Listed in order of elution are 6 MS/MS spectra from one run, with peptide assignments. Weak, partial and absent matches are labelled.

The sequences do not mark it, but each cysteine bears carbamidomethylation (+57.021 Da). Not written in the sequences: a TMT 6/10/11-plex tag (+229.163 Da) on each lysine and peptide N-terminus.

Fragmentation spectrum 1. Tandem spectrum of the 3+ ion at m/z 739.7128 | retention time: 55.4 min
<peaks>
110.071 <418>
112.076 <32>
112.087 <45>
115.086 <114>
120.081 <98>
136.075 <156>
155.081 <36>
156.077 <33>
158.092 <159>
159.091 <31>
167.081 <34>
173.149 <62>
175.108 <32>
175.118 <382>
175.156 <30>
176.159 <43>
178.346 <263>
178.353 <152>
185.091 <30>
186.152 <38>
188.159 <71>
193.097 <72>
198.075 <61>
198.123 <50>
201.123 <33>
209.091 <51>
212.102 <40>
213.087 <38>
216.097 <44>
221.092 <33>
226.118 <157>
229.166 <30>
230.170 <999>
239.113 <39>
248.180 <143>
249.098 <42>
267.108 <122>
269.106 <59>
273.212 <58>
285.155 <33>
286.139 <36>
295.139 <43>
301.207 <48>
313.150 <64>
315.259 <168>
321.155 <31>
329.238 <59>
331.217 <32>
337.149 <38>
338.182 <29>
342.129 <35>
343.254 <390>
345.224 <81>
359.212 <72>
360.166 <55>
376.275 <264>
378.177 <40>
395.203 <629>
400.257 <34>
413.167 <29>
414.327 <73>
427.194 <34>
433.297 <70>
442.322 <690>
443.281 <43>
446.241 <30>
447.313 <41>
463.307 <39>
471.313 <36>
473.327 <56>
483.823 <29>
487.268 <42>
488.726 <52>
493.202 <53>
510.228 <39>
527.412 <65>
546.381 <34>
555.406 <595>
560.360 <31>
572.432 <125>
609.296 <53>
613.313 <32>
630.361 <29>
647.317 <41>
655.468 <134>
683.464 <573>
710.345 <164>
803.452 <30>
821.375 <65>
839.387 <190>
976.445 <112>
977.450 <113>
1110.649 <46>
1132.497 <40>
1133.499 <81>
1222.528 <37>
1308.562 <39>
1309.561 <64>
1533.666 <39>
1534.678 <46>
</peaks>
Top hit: LVLQPQSNMHETVDGYR selected as M+1
P(correct): 55%
Runners-up: LVLQPQSN[+0.9840]MHETVDGYR, probability 40%
Deamidation and a 13C precursor both add about 1 Da.
Assignments, taking the likeliest candidate: y1 at 175.12 | y2 at 338.18 | y3 at 395.20 | y4 at 510.23 | y5 at 609.30 | y6 at 710.35 | y7 at 839.39 | y8 at 976.45 | y8++ at 488.73 | y11 at 1308.56 | y13 at 1533.67 | b1 at 343.25 | b2 at 442.32 | b3 at 555.41 | b4 at 683.46 | y1-NH3 at 158.09 | y2-NH3 at 321.16 | y3-NH3 at 378.18 | y4-NH3 at 493.20 | y7-H2O at 821.38 | a1 at 315.26 | a2 at 414.33 | a3 at 527.41 | a4 at 655.47 | internal-GY-CO at 193.10 | internal-QP-CO at 198.12 | internal-TV at 201.12 | internal-QS at 216.10 | internal-GY at 221.09 | internal-QP at 226.12 | internal-HE-CO at 239.11 | internal-HE-H2O at 249.10 | internal-HE at 267.11 | internal-MH at 269.11 | internal-PQS-H2O at 295.14 | internal-PQS at 313.15 | internal-PQSN at 427.19 | immonium H at 110.07 | immonium R-NH3 at 112.09 | immonium Y at 136.08 | whole tag at 230.17 | y8 M+1 at 977.45 | y11 M+1 at 1309.56 | y13 M+1 at 1534.68

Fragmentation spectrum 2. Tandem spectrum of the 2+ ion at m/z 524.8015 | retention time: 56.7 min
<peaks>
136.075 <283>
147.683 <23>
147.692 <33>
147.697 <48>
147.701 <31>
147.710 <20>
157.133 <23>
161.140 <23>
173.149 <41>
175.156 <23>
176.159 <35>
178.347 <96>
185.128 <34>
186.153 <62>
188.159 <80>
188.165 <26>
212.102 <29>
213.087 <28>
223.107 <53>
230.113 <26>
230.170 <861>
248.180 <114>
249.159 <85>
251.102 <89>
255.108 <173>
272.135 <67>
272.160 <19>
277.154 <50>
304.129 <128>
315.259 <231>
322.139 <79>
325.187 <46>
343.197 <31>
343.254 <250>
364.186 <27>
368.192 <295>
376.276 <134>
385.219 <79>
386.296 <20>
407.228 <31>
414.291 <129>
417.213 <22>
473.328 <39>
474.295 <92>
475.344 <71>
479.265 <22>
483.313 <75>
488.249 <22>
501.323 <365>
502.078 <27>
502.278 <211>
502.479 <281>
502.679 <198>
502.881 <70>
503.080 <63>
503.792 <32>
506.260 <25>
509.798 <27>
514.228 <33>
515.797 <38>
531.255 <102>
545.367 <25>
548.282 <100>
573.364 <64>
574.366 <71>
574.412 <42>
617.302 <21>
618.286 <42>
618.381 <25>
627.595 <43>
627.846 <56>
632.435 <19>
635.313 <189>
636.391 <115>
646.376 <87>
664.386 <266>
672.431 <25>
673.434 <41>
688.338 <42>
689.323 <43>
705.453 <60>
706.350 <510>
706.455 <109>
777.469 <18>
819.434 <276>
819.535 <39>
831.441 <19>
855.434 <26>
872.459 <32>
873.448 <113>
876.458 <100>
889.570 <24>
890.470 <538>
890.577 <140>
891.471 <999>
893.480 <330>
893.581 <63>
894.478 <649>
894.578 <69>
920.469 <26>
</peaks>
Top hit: LASYLD[-18.0106]R
P(correct): 85%
Mass error: -3.0 ppm
Assignments: y2 at 272.14 | y3 at 385.22 | y4 at 548.28 | y5 at 635.31 | y6 at 706.35 | b1 at 343.25 | b2 at 414.29 | b3 at 501.32 | b4 at 664.39 | b5 at 777.47 | y2-NH3 at 255.11 | y3-NH3 at 368.19 | y4-NH3 at 531.26 | y5-H2O at 617.30 | y5-NH3 at 618.29 | y6-H2O at 688.34 | y6-NH3 at 689.32 | b3-H2O at 483.31 | b4-H2O at 646.38 | a1 at 315.26 | a2 at 386.30 | a3 at 473.33 | a4 at 636.39 | precursor-H2O++ at 515.80 | internal-ASY-H2O at 304.13 | internal-ASY at 322.14 | internal-SYL at 364.19 | immonium Y at 136.08 | whole tag at 230.17

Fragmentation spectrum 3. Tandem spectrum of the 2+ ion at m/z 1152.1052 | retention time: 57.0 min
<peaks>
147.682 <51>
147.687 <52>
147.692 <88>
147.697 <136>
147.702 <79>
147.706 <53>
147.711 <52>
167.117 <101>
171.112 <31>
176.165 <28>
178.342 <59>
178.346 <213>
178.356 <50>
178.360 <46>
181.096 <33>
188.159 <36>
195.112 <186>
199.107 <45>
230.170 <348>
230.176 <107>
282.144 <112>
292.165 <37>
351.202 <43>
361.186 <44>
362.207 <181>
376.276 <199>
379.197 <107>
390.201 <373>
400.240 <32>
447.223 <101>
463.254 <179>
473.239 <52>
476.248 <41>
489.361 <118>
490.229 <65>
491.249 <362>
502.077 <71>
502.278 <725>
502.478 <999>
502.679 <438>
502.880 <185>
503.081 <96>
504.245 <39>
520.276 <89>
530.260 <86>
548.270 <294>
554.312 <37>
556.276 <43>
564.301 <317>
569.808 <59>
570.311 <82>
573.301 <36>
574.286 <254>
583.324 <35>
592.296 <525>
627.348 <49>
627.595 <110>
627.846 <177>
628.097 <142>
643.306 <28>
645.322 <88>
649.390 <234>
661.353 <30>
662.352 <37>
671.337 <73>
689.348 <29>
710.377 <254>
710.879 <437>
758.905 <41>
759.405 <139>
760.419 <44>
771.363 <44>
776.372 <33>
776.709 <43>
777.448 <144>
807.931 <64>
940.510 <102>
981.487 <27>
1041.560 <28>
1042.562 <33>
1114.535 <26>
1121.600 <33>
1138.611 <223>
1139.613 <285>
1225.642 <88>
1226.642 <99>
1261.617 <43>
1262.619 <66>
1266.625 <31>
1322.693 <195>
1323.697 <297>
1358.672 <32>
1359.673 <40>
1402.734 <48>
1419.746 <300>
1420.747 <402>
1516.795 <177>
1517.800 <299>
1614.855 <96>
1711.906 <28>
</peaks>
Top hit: CTTPPPPPSPTYQCLK selected as M+1
P(correct): 99%
Assignments: y1 at 376.28 | y2 at 489.36 | y3 at 649.39 | y4 at 777.45 | y5 at 940.51 | y6 at 1041.56 | y7 at 1138.61 | y8 at 1225.64 | y9 at 1322.69 | y10 at 1419.75 | y10++ at 710.38 | y11 at 1516.80 | y11++ at 758.91 | b1 at 390.20 | b2 at 491.25 | b3 at 592.30 | b4 at 689.35 | y4-NH3 at 760.42 | y10-NH3 at 1402.73 | b2-H2O at 473.24 | b3-H2O at 574.29 | b4-H2O at 671.34 | a1 at 362.21 | a2 at 463.25 | a3 at 564.30 | a4 at 661.35 | internal-PPS at 282.14 | internal-PPP at 292.17 | internal-PPPS at 379.20 | internal-PPPPS at 476.25 | internal-PTYQ at 490.23 | internal-PPPPPS at 573.30 | internal-PPSPTY at 643.31 | whole tag at 230.17 | a4 M+1 at 662.35 | y10++ M+1 at 710.88 | y11++ M+1 at 759.41 | y6 M+1 at 1042.56 | y7 M+1 at 1139.61 | y8 M+1 at 1226.64 | y9 M+1 at 1323.70 | y10 M+1 at 1420.75 | y11 M+1 at 1517.80

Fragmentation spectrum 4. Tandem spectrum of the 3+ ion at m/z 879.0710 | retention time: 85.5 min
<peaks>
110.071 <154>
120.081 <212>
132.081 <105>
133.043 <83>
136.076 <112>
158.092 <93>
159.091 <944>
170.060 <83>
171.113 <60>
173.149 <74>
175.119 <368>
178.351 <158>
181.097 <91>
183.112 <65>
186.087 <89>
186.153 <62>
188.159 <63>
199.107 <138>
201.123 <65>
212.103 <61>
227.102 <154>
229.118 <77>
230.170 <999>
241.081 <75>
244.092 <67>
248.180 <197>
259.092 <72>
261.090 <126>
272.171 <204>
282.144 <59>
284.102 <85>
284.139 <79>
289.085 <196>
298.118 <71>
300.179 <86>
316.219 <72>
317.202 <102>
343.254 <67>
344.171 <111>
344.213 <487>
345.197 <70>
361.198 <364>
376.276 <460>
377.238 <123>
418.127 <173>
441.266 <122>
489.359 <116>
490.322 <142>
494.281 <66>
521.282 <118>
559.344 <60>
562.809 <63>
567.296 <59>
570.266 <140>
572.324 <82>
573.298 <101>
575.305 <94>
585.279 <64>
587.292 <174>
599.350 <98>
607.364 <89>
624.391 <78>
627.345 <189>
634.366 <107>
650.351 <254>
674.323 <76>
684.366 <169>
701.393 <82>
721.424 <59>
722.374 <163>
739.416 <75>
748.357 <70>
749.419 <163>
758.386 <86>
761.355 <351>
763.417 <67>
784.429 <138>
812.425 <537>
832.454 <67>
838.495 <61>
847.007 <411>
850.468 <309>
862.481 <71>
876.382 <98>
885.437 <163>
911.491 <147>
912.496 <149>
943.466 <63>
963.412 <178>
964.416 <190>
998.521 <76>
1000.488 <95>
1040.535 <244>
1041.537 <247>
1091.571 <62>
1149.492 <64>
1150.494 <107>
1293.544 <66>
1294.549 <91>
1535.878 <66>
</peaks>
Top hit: NPWGQVEWNGSWSDSSPEWR selected as M+2
P(correct): 90%
Runners-up: NPWGQVEWN[+0.9840]GSWSDSSPEWR selected as M+1, probability 10%
Deamidation and a 13C precursor both add about 1 Da.
Assignments, taking the likeliest candidate: y1 at 175.12 | y2 at 361.20 | y4 at 587.29 | y5 at 674.32 | y6 at 761.36 | y7 at 876.38 | y8 at 963.41 | y9 at 1149.49 | y11 at 1293.54 | b1 at 344.21 | b2 at 441.27 | b3 at 627.35 | b4 at 684.37 | b5 at 812.43 | b6 at 911.49 | b7 at 1040.54 | y1-NH3 at 158.09 | y2-NH3 at 344.17 | y4-NH3 at 570.27 | a1 at 316.22 | a3 at 599.35 | a5 at 784.43 | immonium W at 159.09 | whole tag at 230.17 | b6 M+1 at 912.50 | y8 M+1 at 964.42 | b7 M+1 at 1041.54 | y9 M+1 at 1150.49 | y11 M+1 at 1294.55

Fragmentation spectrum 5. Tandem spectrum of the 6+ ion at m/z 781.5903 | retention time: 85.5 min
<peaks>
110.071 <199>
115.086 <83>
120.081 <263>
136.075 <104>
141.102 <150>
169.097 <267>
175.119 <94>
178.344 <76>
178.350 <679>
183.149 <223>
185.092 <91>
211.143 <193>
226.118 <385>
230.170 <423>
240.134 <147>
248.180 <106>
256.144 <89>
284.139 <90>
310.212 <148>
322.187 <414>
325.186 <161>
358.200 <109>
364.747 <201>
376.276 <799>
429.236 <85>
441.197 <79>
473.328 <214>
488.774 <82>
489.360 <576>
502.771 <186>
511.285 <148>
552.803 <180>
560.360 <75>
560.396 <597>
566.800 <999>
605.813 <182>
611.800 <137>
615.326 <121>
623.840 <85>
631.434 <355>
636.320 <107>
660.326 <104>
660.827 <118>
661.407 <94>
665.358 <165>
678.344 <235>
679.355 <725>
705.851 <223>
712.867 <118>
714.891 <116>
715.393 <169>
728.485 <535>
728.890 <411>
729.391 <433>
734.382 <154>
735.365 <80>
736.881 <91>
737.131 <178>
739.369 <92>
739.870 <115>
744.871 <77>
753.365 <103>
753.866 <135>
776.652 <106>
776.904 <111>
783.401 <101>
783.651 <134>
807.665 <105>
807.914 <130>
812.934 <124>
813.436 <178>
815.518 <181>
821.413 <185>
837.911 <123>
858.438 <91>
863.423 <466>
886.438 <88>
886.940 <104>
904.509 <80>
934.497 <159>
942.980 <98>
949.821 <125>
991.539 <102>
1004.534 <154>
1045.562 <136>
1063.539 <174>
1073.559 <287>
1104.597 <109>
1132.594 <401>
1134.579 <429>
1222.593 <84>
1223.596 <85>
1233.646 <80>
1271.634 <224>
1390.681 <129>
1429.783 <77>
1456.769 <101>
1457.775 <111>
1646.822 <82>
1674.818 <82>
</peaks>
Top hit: VRDDAAFQPQVPAPPQPRPPGHEEPWPIVLSTESPAALK selected as M+1
P(correct): 90%
Assignments: y1 at 376.28 | y2 at 489.36 | y3 at 560.40 | y4 at 631.43 | y5 at 728.49 | y5++ at 364.75 | y6 at 815.52 | b4 at 715.39 | b4++ at 358.20 | b6++ at 429.24 | b7 at 1004.53 | b7++ at 502.77 | b8 at 1132.59 | b8++ at 566.80 | b9++ at 615.33 | b10++ at 679.36 | b11 at 1456.77 | b11++ at 728.89 | b13++ at 812.93 | a8 at 1104.60 | internal-PAA at 240.13 | internal-PIV at 310.21 | internal-PQV at 325.19 | immonium H at 110.07 | immonium F at 120.08 | whole tag at 230.17 | b11++ M+1 at 729.39 | b13++ M+1 at 813.44 | b11 M+1 at 1457.78

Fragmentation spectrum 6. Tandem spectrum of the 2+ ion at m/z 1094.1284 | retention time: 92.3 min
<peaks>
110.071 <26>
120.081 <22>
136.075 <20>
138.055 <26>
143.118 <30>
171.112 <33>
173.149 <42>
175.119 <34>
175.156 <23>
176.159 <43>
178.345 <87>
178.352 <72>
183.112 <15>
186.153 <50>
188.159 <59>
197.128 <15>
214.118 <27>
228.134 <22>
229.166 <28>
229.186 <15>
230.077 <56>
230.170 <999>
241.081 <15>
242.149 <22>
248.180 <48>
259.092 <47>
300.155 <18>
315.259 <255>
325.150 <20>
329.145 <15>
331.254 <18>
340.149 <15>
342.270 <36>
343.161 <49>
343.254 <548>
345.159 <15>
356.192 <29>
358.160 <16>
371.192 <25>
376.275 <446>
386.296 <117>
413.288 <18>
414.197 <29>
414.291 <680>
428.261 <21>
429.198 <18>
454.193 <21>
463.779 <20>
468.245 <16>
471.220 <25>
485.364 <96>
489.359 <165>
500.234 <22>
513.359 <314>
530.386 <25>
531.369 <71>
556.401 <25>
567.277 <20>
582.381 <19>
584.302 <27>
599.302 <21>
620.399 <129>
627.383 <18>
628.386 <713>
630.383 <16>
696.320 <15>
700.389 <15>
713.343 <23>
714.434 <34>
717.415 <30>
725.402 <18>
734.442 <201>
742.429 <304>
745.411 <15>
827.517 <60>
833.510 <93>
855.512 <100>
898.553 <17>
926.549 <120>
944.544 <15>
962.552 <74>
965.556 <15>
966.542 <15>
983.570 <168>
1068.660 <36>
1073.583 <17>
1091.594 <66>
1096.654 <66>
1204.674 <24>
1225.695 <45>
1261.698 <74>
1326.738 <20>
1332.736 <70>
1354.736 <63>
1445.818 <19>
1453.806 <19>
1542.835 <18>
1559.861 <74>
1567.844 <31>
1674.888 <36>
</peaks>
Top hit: LAVN[+0.9840]NIAGIEEVNMIK
P(correct): 99%
Mass error: +1.7 ppm
Assignments: y1 at 376.28 | y2 at 489.36 | y3 at 620.40 | y4 at 734.44 | y5 at 833.51 | y6 at 962.55 | y7 at 1091.59 | y8 at 1204.67 | y9 at 1261.70 | y10 at 1332.74 | y11 at 1445.82 | y12 at 1559.86 | y13 at 1674.89 | b1 at 343.25 | b2 at 414.29 | b3 at 513.36 | b4 at 628.39 | b5 at 742.43 | b6 at 855.51 | b7 at 926.55 | b8 at 983.57 | b9 at 1096.65 | b10 at 1225.70 | b11 at 1354.74 | b12 at 1453.81 | b13 at 1567.84 | y4-NH3 at 717.42 | y6-H2O at 944.54 | y7-H2O at 1073.58 | y12-NH3 at 1542.84 | b5-NH3 at 725.40 | b8-H2O at 965.56 | b8-NH3 at 966.54 | a1 at 315.26 | a2 at 386.30 | a3 at 485.36 | a5 at 714.43 | a6 at 827.52 | a7 at 898.55 | a9 at 1068.66 | a11 at 1326.74 | internal-AV-CO at 143.12 | internal-AV at 171.11 | internal-VN at 214.12 | internal-NI at 228.13 | internal-N[+0.9840]N at 230.08 | internal-EE-H2O at 241.08 | internal-IAG at 242.15 | internal-EE at 259.09 | internal-GIE at 300.16 | internal-VN[+0.9840]N at 329.15 | internal-EEV-H2O at 340.15 | internal-N[+0.9840]NI at 343.16 | internal-VNM at 345.16 | internal-NIAG at 356.19 | internal-EEV at 358.16 | internal-AGIE at 371.19 | internal-N[+0.9840]NIA at 414.20 | internal-GIEE at 429.20 | whole tag at 230.17

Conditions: Organisms in this study: Homo sapiens and Mus musculus. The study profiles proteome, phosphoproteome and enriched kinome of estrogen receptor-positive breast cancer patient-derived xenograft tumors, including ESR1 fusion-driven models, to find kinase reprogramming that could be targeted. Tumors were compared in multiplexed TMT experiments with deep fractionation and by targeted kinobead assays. Cryo-pulverized tumors lysed in 8M urea, LysC/trypsin digested, TMT11 labelled, high-pH RP fractionated (96 to 25 fractions); Fe-NTA phosphopeptide enrichment; Easy-nLC 1200 with Orbitrap Fusion Lumos, HCD. Experimental condition: material: patient-derived xenograft tumor; clinical group: ER-positive breast cancer; fraction: 04. The peptides come from proteins digested with trypsin. Fragmentation mode: HCD.